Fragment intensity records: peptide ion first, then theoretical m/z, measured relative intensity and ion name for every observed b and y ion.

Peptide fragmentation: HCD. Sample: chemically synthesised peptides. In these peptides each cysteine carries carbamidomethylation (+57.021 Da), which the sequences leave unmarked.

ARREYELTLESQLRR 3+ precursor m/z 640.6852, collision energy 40
166.11=2 [y2^2+]
175.12=100 [y1]
192.63=7 [b3^2+]
228.15=6 [b2]
257.15=13 [b4^2+]
286.68=3 [y4^2+]
330.20=24 [y5^2+]
338.68=4 [b5^2+]
384.25=8 [b3]
403.20=36 [b6^2+]
444.30=2 [y3]
451.26=2 [y7^2+]
459.74=8 [b7^2+]
510.27=15 [b8^2+]
558.33=8 [y9^2+]
566.81=8 [b9^2+]
622.85=3 [y10^2+]
631.33=24 [b10^2+]
674.85=8 [b11^2+]
676.35=2 [b5]
704.38=7 [y11^2+]
738.88=10 [b12^2+]
768.90=9 [y12^2+]
795.42=4 [b13^2+]
805.40=4 [b6]
846.96=4 [y13^2+]
873.47=8 [b14^2+]
1589.83=2 [b13]

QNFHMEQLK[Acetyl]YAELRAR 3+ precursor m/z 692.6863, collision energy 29
175.12=10 [y1]
243.11=15 [b2]
258.17=16 [y4^2+]
390.18=4 [b3]
439.75=3 [y7^2+]
524.80=3 [y8^2+]
581.34=8 [y9^2+]
644.38=2 [y5]
645.37=19 [y10^2+]
709.89=55 [y11^2+]
775.41=100 [y12^2+]
843.94=74 [y13^2+]
878.48=3 [y7]
917.48=44 [y14^2+]
974.50=9 [y15^2+]
1028.46=8 [b8]

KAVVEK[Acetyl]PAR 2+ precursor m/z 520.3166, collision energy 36
175.12=11 [y1]
200.14=14 [b2]
299.21=16 [b3]
343.21=22 [y3]
371.22=3 [y6^2+]
398.28=7 [b4]
513.31=41 [y4]
527.32=2 [b5]
642.36=57 [y5]
697.42=2 [b6]
741.43=90 [y6]
840.49=94 [y7]
911.53=100 [y8]

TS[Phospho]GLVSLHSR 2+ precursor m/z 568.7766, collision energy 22
175.12=3 [y1]
262.15=16 [y2]
269.05=5 [b2]
349.70=4 [y6^2+]
399.21=22 [y3]
434.75=31 [y8^2+]
439.16=18 [b4]
512.29=22 [y4]
518.25=8 [y9^2+]
538.23=11 [b5]
599.33=100 [y5]
698.39=63 [y6]
811.48=5 [y7]
868.50=9 [y8]
875.40=6 [b8]

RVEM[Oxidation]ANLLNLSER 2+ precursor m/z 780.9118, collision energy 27
175.12=100 [y1]
304.16=7 [y2]
385.22=62 [b3]
391.19=5 [y3]
472.26=5 [b8^2+]
504.28=5 [y4]
529.28=7 [b9^2+]
585.82=5 [b10^2+]
618.32=11 [y5]
717.33=7 [b6]
731.40=16 [y6]
830.42=18 [b7]
844.49=7 [y7]
943.50=22 [b8]
1029.57=11 [y9]
1057.55=15 [b9]
1170.63=18 [b10]
1176.60=27 [y10]
1257.66=9 [b11]
1386.70=42 [b12]
1404.72=15 [y12]

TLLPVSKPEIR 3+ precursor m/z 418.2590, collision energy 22
215.14=37 [b2]
288.20=1 [y2]
328.22=6 [b3]
365.22=3 [y6^2+]
414.75=4 [y7^2+]
463.28=100 [y8^2+]
514.30=8 [y4]
519.82=70 [y9^2+]
576.36=4 [y10^2+]
729.43=8 [y6]
828.49=2 [y7]

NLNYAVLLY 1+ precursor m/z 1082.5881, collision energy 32
182.08=2 [y1]
228.13=100 [b2]
295.17=12 [y2]
342.18=66 [b3]
505.24=69 [b4]
576.28=91 [b5]
675.35=78 [b6]
788.43=28 [b7]
901.51=6 [b8]